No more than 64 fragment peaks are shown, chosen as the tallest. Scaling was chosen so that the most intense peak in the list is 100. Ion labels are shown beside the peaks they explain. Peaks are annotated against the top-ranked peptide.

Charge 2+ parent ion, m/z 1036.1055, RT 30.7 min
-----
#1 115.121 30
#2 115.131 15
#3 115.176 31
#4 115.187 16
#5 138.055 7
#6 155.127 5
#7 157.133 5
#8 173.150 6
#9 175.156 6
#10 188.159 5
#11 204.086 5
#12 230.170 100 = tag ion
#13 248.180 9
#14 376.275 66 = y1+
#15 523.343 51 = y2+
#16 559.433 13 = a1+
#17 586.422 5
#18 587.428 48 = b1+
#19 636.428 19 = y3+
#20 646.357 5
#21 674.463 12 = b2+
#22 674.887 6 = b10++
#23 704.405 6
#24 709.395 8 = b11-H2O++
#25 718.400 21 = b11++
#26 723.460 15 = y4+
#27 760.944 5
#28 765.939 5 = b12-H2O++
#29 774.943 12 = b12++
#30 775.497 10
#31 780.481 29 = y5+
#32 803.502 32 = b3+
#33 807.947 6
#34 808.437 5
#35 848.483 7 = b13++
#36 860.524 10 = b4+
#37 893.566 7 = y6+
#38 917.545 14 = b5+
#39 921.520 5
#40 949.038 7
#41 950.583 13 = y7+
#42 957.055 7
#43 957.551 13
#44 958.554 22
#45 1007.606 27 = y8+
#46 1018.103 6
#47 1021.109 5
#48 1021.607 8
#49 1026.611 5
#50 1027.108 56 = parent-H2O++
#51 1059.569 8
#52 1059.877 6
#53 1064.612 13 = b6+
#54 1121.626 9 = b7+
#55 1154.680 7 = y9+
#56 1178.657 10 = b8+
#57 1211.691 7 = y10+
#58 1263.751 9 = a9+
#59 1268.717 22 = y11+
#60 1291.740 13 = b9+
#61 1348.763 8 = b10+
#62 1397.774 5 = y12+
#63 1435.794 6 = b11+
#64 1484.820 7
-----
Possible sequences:
#1 [TMT6plex]-K[TMT6plex]SEGGFGGLGSLFK[TMT6plex], 0.99
Modifications: a TMT 6/10/11-plex tag on the N-terminus, a TMT 6/10/11-plex tag on K1 and a TMT 6/10/11-plex tag on K14
Mass error: -5.7 ppm
Bonds covered: 13 of 13
Observed mass: 2070.196 Da

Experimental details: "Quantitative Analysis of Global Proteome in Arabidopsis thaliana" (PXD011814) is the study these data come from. organism=Arabidopsis thaliana. The sample: material: seedling. The sample was digested using trypsin. The instrument in this experiment was Q Exactive; ions were fragmented by HCD.